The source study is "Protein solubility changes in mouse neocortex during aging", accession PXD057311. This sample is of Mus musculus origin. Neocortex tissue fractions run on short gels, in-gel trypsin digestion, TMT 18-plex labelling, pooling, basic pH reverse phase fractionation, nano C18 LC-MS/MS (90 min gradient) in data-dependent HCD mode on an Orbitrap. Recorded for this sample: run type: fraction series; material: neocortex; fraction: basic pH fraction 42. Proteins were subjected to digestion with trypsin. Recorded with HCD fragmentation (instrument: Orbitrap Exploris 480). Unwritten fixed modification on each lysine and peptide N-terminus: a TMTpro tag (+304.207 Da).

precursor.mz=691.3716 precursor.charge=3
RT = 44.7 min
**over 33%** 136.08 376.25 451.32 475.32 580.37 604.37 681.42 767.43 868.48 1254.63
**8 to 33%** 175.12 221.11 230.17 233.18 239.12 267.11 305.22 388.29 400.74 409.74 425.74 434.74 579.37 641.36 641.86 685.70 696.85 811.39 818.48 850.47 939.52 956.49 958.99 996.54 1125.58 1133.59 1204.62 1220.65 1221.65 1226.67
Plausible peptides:
#1 AVEYTAGEEHTEK: high
Modified residues: only the fixed ones
Theoretical neutral mass: 2071.0719 Da
Mass error: +10.2 ppm
Cleavages seen: 12 of 12
From protein: Arf-GAP with Rho-GAP domain, ANK repeat and PH domain-containing protein 2 (Arap2, Q8BZ05)
Position in protein: 184-196
Protein's organism: Mus musculus
Measured neutral mass: 2071.093 Da
Stretches of unproven order: none
Fragment matches: 451.32 -> y1, 580.37 -> y2, 681.42 -> y3, 818.48 -> y4, 409.74 -> y4^2, 1133.59 -> y7, 1204.62 -> y8, 376.25 -> b1, 475.32 -> b2, 604.37 -> b3, 767.43 -> b4, 868.48 -> b5, 939.52 -> b6, 996.54 -> b7, 1125.58 -> b8, 1254.63 -> b9, 811.39 -> b12^2, 400.74 -> y4-H2O^2, 850.47 -> b5-H2O, 685.70 -> precursor-NH3^3, 221.11 -> internal HT-H2O, 239.12 -> internal HT, 267.11 -> internal EH, 136.08 -> imm Y, 305.22 -> intact tag